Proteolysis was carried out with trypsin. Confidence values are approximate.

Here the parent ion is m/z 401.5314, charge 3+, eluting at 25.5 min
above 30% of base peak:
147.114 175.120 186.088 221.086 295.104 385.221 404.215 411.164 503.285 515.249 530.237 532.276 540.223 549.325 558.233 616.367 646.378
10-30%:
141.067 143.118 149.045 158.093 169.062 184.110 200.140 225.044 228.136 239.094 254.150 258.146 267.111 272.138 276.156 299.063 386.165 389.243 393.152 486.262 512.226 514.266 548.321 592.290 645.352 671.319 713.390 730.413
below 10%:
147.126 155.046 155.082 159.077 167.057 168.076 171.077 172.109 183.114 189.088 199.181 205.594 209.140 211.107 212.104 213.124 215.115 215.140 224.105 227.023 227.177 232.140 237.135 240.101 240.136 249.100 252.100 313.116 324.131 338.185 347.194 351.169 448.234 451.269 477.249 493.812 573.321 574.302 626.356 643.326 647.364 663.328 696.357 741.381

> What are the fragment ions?
mz,ion
147.114,y1
276.156,y2
347.194,y3
404.215,y4
532.276,y5
267.111,b2
324.131,b3
411.164,b4
558.233,b5
671.319,b6
258.146,y2-H2O
514.266,y5-H2O
515.249,y5-NH3
249.100,b2-H2O
393.152,b4-H2O
540.223,b5-H2O
530.237,a5
643.326,a6

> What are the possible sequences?
HEGSFIQGAEK
Confidence: 99%
Other candidates: none found

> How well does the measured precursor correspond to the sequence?
The m/z should be 401.5315 in theory, so the error is -0.3 ppm.